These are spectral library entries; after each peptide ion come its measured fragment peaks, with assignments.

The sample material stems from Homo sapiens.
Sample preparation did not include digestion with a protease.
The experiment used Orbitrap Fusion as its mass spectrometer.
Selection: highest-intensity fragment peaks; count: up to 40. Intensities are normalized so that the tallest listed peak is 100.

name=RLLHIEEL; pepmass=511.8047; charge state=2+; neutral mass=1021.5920
 m/z (Th) Intensity assignment
-----------------------------
 1022.600       100      prec
  520.336        21        b4
  762.462        11        b6
  891.507        11        b7
   86.096        11 L/I immonium
  633.420         6        b5
  492.341         5        a4
  383.277         4        b3
  110.071         4 H immonium
  243.134         4    y2-H2O
  605.425         3        a5
  132.101         2        y1
  355.282         2        a3
  503.307         1    b4-NH3
  483.339         1
  863.512         1        a7
  246.674         1
  734.467         1        a6
  225.171         1
Chance of being right: 99%

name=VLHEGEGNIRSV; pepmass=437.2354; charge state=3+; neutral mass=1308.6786
 m/z (Th) Intensity assignment
-----------------------------
 1309.683       100      prec
 1292.659        92
  474.302        29        y4
  361.219        29        y3
 1193.591        19   y11-NH3
  110.071        17 H immonium
  645.368        15        y6
  836.389        15        b8
  722.345        13        b7
  251.150        13   int. LH
  588.346        11        y5
  665.325        11        b6
 1210.617        11       y11
  943.451        10    y9-NH3
  628.341         9    y6-NH3
  431.230         8 prec-H2O³⁺
 1097.530         8       y10
  350.218         8        b3
  425.555         8
 1080.502         7   y10-NH3
  960.473         7        y9
  234.123         5
  536.281         5        b5
  173.485         5
  831.431         5        y8
 1175.586         5   b11-NH3
  267.108         5   int. HE
  484.287         4
  814.405         4    y8-NH3
  166.060         4
  380.192         4  int. LHE
  418.697         4      b8²⁺
  596.806         4     b11²⁺
  306.119         3
  185.164         3        a2
  294.676         3      y5²⁺
  333.165         3      b6²⁺
  136.075         3
  323.187         3      y6²⁺
  375.234         3
Chance of being right: 99%